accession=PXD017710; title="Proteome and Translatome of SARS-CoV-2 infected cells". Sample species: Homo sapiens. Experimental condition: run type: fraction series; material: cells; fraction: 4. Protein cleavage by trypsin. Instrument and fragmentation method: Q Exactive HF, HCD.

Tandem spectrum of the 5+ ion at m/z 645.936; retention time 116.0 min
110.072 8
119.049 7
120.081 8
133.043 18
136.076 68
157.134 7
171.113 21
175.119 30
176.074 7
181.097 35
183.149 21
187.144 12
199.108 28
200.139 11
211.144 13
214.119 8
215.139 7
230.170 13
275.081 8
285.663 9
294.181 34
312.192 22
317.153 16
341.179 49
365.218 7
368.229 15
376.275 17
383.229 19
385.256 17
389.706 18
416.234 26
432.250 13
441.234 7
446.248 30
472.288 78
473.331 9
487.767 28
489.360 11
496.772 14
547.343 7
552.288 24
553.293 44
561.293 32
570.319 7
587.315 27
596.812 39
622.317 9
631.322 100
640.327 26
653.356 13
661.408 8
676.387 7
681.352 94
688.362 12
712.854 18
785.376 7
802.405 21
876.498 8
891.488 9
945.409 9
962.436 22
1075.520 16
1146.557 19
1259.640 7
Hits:
#1 [TMT6plex]-ADHQPLTEASYVNLPTIALC[Carbamidomethyl]NTDSPLR, 99%
Mods: a TMT 6/10/11-plex tag on the N-terminus and carbamidomethylation on C20; Elemental formula: C137[13C]4H226N37[15N]O46S; Share of listed intensity explained: 88%; Bond coverage: 19 of 26; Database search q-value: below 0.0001; Order not fixed by the main ion series: A1-D2, Y11-T16, P25-L26
Marked peaks: 110.072 = imm(H) | 133.043 = imm(C(cam)) | 136.076 = imm(Y) | 171.113 = internal PT-CO | 175.119 = y1 | 181.097 = internal PT-H2O | 183.149 = internal PL-CO | 187.144 = internal LT-CO | 199.108 = internal PT | 211.144 = internal PL | 214.119 = internal VN | 215.139 = internal LT | 230.170 = tag ion | 275.081 = internal C[Carbamidomethyl]N | 294.181 = internal PLT-H2O | 312.192 = internal PLT | 341.179 = b4(2+) | 368.229 = y3-NH3 | 383.229 = internal PTIA | 385.256 = y3 | 389.706 = b5(2+) | 416.234 = b2 | 441.234 = internal PLTE | 446.248 = b6(2+) | 472.288 = y4 | 487.767 = b7-H2O(2+) | 496.772 = b7(2+) | 552.288 = b8-H2O(2+) | 553.293 = b3 | 561.293 = b8(2+) | 587.315 = y5 | 596.812 = b9(2+) | 631.322 = b10-H2O(2+) | 640.327 = b10(2+) | 653.356 = a4 | 681.352 = b4 | 688.362 = y6 | 712.854 = b11-H2O(2+) | 785.376 = y7-NH3 | 802.405 = y7 | 891.488 = b6 | 945.409 = y8-NH3 | 962.436 = y8 | 1075.520 = y9 | 1146.557 = y10 | 1259.640 = y11